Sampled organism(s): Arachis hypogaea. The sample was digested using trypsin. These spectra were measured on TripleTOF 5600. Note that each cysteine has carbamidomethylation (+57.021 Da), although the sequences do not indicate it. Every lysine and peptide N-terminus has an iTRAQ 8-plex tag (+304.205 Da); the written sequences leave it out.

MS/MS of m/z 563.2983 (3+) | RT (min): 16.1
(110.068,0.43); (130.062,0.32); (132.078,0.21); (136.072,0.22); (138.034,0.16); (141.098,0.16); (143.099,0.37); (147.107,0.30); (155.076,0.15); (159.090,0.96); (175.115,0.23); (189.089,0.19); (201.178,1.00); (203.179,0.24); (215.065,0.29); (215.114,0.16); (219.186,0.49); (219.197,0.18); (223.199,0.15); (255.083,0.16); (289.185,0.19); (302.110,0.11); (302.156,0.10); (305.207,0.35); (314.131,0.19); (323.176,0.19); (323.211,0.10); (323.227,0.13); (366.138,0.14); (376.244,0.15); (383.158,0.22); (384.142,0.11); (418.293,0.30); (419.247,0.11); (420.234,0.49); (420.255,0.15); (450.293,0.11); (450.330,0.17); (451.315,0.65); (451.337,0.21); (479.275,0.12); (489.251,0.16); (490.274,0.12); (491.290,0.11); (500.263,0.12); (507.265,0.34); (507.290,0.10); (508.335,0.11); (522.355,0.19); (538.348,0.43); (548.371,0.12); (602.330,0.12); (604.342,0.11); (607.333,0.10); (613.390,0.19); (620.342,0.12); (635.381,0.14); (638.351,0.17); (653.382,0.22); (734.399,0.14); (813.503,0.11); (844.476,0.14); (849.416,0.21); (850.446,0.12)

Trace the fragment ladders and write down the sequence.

Precursor m/z 563.2983 at 3+ works out to 1686.873 Da neutral mass.

y-ion ladder, read starting at the C-terminus, from H2O plus a proton (19.018):
y1 451.315: +432.297 = K(+304.21)
y2 538.348: +87.033 = S
y3 653.382: +115.034 = D
From: last y ion; to: whole peptide (MH+); difference: 1034.50 = an unresolved gap

b-ion ladder, read starting at the N-terminus, from a single proton (1.007):
b1 420.234: +419.227 = D with the terminal +304.21
b2 507.265: +87.031 = S
b3 620.342: +113.077 = L/I
b4 734.399: +114.057 = N
b5 849.416: +115.017 = D

Across the two ladders, b 849.416 to the complement of y 653.382: 186.09 = W

Peptide matched to the spectrum: DSLNDWDSK, computed mass 1686.867 Da. Caveat: nothing in these steps tells L from I.

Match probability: 99%
Fragment annotation:
immonium W: 159.090
b1: 420.234
y1: 451.315
a2: 479.275
b2-H2O: 489.251
b2: 507.265
y2: 538.348
b3-H2O: 602.330
b3: 620.342
y3: 653.382
b4: 734.399
b5: 849.416